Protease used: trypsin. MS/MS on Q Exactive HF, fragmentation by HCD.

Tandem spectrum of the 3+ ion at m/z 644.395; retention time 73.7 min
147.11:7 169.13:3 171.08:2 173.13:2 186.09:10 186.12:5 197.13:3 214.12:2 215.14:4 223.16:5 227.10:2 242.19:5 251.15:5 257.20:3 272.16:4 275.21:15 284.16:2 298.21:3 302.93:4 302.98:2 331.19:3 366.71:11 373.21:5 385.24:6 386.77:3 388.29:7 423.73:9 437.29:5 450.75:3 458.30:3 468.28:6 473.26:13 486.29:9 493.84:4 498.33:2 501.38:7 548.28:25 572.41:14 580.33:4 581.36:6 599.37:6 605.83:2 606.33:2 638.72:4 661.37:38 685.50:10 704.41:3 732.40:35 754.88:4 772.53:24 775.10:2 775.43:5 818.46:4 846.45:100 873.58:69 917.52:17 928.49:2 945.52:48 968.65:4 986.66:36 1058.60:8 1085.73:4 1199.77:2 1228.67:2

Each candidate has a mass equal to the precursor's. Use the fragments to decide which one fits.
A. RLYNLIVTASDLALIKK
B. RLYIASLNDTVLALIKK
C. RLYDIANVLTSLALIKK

RLYDIANVLTSLALIKK (C). b and y ions with a match: 6 for A, 7 for B and 25 for C.

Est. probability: 99%
Ion assignments: y1 (147.11), internal AN (186.09), internal NV-CO (186.12), internal LT-H2O (197.13), internal NV (214.12), internal LT (215.14), internal IK (242.19), y2-H2O (257.20), internal SLA (272.16), y2 (275.21), internal LAL (298.21), b5^2 (331.19), b6^2 (366.71), internal TSLA (373.21), internal SLAL (385.24), y7^2 (386.77), y3 (388.29), b7^2 (423.73), y8^2 (437.29), b8^2 (473.26), y9^2 (493.84), y4 (501.38), b4 (548.28), y5 (572.41), b10^2 (580.33), precursor-NH3^3 (638.72), b5 (661.37), y6 (685.50), a6 (704.41), b6 (732.40), y7 (772.53), a7 (818.46), b7 (846.45), y8 (873.58), a8 (917.52), b8-NH3 (928.49), b8 (945.52), y9-H2O (968.65), y9 (986.66), b9 (1058.60), y10 (1085.73), y11 (1199.77), b11-H2O (1228.67)